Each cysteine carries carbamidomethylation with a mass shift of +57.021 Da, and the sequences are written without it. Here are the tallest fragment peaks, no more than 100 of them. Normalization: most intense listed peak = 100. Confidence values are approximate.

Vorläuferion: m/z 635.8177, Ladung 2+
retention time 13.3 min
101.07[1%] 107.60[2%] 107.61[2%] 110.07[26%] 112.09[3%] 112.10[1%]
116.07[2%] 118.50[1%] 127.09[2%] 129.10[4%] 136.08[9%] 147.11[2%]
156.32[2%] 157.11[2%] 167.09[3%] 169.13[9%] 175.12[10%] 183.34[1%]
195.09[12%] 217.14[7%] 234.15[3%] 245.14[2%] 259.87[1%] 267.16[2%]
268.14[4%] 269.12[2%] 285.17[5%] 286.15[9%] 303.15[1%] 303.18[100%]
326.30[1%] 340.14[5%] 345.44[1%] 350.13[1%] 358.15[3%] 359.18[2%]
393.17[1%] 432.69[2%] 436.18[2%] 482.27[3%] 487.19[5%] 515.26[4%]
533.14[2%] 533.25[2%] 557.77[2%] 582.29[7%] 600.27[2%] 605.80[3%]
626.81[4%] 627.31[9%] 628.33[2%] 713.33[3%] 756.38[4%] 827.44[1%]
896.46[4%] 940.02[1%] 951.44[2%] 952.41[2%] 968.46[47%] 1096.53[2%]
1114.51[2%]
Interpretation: HGYELRPDQR
Match probability: 99%
Modified residues: none; Formula: C54H83N19O17; Calculated mass: 1269.6214 Da; Error: -0.5 ppm; Intensity explained: 76%; Bonds covered: 7 of 9; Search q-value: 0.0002; Measured neutral mass: 1269.621 Da; Residues whose order the peaks leave open: H1-G2, P7-D8
Fragment assignments: 101.07 -> imm Q; 110.07 -> imm H; 112.09 -> imm R-NH3; 136.08 -> imm Y; 157.11 -> y1-H2O; 167.09 -> a2; 175.12 -> y1; 195.09 -> b2; 285.17 -> y2-H2O; 286.15 -> y2-NH3; 303.18 -> y2; 340.14 -> b3-H2O; 350.13 -> int(GYE); 358.15 -> b3; 482.27 -> int(LRPD); 487.19 -> b4; 515.26 -> y4; 600.27 -> b5; 626.81 -> precursor-H2O++; 627.31 -> precursor-NH3++; 756.38 -> b6; 896.46 -> y7-NH3; 951.44 -> b8-NH3; 968.46 -> b8

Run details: Sample source (organism): Salmo salar. Sample conditions: material: blood serum. enzyme=trypsin. MS/MS on Q Exactive, fragmentation by HCD.